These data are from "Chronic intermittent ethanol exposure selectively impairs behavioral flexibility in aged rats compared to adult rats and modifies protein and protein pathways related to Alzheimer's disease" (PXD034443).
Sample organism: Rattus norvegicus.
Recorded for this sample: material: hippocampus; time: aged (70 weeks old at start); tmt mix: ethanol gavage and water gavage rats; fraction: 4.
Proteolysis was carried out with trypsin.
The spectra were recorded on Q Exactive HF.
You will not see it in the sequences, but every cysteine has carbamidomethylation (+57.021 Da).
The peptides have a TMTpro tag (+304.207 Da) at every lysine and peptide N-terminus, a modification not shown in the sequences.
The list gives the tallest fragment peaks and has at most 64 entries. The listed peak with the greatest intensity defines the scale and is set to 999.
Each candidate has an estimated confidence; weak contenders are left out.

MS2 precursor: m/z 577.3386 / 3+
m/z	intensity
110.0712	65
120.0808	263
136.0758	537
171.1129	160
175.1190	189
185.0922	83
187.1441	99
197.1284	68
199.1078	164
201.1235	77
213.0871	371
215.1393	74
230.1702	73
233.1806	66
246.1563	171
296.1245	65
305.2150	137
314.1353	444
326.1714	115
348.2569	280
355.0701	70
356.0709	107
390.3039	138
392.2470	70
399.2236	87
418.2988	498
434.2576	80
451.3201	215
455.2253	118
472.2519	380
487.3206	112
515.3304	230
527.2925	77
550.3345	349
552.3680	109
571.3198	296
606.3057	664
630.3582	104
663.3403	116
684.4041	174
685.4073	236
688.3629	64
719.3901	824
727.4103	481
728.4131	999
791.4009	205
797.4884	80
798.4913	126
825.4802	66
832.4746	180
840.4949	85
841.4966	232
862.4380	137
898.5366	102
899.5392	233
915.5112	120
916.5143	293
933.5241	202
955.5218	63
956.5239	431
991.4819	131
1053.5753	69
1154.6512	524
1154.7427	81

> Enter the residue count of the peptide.
Length: 13 residues.

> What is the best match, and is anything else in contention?
EGDLITLLVPEAR, 99%

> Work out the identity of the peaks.
719.39 (b4) | 606.31 (b3) | 472.25 (y4) | 571.32 (y5) | 933.52 (b6) | 175.12 (y1) | 832.47 (b5) | 684.40 (y6) | 246.16 (y2) | 305.22 (cleaved tag) | 915.51 (b6-H2O) | 455.23 (y4-NH3) | 326.17 (int(VPE)) | 898.54 (y8) | 399.22 (int(GDLI)) | 434.26 (b1) | 797.49 (y7)

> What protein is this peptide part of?
BAR/IMD domain-containing adapter protein 2 (Baiap2, Q6GMN2), residues 399 to 411.

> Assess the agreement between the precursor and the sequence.
Error in ppm: -0.4 (calculated m/z 577.3388).

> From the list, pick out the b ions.
b1, b3, b4, b5 and b6.